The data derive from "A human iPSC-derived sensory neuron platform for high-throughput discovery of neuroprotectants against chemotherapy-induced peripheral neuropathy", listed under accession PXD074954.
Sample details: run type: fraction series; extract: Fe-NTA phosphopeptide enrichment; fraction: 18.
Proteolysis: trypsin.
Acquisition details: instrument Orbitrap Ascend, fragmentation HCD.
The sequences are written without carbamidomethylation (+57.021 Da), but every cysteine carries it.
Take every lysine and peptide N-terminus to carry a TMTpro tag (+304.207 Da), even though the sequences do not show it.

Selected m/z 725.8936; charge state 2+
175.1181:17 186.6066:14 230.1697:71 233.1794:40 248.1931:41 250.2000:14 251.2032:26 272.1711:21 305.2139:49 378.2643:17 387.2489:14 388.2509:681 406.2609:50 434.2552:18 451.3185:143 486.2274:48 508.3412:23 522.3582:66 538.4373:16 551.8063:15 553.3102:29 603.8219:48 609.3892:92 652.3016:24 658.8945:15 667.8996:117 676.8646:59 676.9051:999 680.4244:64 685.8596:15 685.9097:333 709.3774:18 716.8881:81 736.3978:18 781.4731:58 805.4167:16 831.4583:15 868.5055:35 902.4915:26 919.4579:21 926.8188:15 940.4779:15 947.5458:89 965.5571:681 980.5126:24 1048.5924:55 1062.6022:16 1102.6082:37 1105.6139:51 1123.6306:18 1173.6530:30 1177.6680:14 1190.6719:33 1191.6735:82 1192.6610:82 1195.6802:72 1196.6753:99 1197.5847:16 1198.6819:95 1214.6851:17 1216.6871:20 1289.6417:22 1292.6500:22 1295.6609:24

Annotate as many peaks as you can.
{"451.32": "y(1) +K", "522.36": "y(2) +A", "609.39": "y(3) +S", "680.42": "y(4) +A", "781.47": "y(5) +T", "868.51": "y(6) +S", "965.56": "y(7) +P", "486.23": "b(1) +T[Phospho]", "947.55": "y(7)-H2O", "652.30": "b(3)-H2O", "831.46": "b(6)-H3PO4", "902.49": "b(7)-H3PO4", "676.91": "precursor-H3PO4++", "716.89": "precursor-H2O++", "305.21": "cleaved tag"}

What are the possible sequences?
1. T[Phospho]PSTASAK 99%

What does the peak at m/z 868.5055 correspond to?
The annotation at m/z 868.5055 is y(6), which stands for the last 6 residues (STASAK), charge 1+.